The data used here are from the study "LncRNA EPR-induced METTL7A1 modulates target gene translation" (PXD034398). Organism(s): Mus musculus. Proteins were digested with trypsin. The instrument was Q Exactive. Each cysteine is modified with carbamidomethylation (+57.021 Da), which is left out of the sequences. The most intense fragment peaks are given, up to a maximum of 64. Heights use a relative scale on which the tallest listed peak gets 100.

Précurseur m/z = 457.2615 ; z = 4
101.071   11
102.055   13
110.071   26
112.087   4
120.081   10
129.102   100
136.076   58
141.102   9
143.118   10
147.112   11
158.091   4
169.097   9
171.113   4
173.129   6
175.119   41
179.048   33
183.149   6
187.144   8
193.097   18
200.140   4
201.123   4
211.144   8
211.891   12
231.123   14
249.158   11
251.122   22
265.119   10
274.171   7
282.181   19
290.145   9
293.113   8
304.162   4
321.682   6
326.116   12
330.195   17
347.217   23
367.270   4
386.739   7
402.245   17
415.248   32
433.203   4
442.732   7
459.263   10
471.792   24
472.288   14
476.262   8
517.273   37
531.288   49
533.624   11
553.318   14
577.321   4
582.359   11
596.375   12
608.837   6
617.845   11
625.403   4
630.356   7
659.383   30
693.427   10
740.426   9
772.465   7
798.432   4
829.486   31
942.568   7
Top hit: VKHQVEYLGLKENIR [firm]
Chemical formula: C82H136N24O23
Monoisotopic mass: 1825.0210 Da
Precursor mass error: -2.3 ppm
Matched intensity: 53%
Observed mass: 1825.017 Da
Residues whose order the peaks leave open: V1-K2, H3-V5, N13-I14
Peak identities: 175.12 (y1 +R), 402.25 (y3 +NI), 531.29 (y4 +E), 659.38 (y5 +K), 330.20 (y5++), 772.47 (y6 +L), 386.74 (y6++), 829.49 (y7 +G), 415.25 (y7++), 942.57 (y8 +L), 471.79 (y8++), 553.32 (y9++ +Y), 617.85 (y10++ +E), 533.62 (y13+++ +HQV), 442.73 (b7++), 158.09 (y1-NH3), 321.68 (y5-NH3++), 608.84 (y10-H2O++), 211.14 (b2-NH3), 347.22 (b3-H2O), 476.26 (b4-NH3), 143.12 (internal-LG-CO), 171.11 (internal-LG), 265.12 (internal-EY-CO), 293.11 (internal-EY), 101.07 (immonium Q), 102.06 (immonium E), 110.07 (immonium H), 112.09 (immonium R-NH3), 136.08 (immonium Y)